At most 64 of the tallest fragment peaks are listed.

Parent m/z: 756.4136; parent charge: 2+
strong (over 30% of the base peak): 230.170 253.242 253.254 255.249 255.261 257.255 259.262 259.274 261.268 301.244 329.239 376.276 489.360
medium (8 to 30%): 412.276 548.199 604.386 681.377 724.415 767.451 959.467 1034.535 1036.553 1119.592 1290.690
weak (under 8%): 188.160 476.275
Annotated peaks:
  376.276 y1
  489.360 y2
  604.386 y3
  767.451 y4
  1036.553 y7
  329.239 b1
  476.275 b2
  1119.592 y8-CH4SO
  412.276 b2-CH4SO
  681.377 b5-CH4SO
  959.467 b7-CH4SO
  301.244 a1
  724.415 precursor-CH4SO++
  548.199 int. PGDYD
  230.170 intact tag
Best hit: [TMT6plex]-VM[Oxidation]PGDYDIK[TMT6plex]
Confidence: 99%
Other contenders: none found
Elemental formula: C62[13C]8H112N12[15N]2O20S; Calculated monoisotopic mass: 1510.8107 Da; Error: +1.3 ppm; Intensity explained: 43%; Bonds covered: 6 of 8; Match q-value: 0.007; Protein: Uncharacterized protein (MGAL_10B093466, A0A8B6BXC1); Residues: 167-175; Species: Mytilus galloprovincialis; Observed mass: 1510.813 Da

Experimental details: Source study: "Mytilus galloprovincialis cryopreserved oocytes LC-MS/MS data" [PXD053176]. Sampled organism(s): Mytilus galloprovincialis. The sample: material: oocytes; multiplexed conditions: seawater control, DMSO 1.5 M, ethylene glycol 1.5 M, each cryoprotectant with flash freezing or monitored slow freezing; fraction: 4. The digesting enzyme was trypsin. These spectra were measured on LTQ Orbitrap Elite.